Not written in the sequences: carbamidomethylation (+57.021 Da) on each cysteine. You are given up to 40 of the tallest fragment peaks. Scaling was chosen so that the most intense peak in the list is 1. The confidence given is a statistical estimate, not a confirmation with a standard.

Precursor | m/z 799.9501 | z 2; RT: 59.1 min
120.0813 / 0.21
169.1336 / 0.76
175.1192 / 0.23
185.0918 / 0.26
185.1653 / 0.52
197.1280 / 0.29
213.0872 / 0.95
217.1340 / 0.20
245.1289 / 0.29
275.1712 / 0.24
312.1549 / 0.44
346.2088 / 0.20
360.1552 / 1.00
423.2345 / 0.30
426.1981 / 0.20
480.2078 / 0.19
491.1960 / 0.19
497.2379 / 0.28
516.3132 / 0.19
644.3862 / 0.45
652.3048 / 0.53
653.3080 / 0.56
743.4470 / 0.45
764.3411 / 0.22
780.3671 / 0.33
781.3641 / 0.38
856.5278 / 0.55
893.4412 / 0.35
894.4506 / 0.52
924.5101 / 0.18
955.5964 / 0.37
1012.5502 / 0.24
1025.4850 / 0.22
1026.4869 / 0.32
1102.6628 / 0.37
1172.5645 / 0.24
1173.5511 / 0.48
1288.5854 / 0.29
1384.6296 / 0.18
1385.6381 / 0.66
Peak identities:
  275.1712 y3 +GAK
  346.2088 y4 +A
  516.3132 y6 +GL
  743.4470 y9 +VGA
  856.5278 y10 +I
  955.5964 y11 +V
  1102.6628 y12 +F
  197.1280 b2 +PV
  312.1549 b3 +D
  426.1981 b4 +N
  497.2379 b5 +A
  1012.5502 b10
  480.2078 b5-NH3
  169.1336 a2
  120.0813 Imm-F
Best candidate: PVDNAFVIVGAGLAGAK
Probability correct: 99%
Theoretical neutral mass: 1597.8828 Da
Mass error: +1.8 ppm
Intensity explained: 34%
Bonds covered: 11 of 16
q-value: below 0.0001

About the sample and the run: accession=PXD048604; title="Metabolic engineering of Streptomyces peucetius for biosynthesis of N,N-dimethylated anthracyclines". The specimen is from Streptomyces peucetius subsp. caesius. The proteins underwent trypsin digestion. MS instrument: Q Exactive HF | fragmentation: HCD.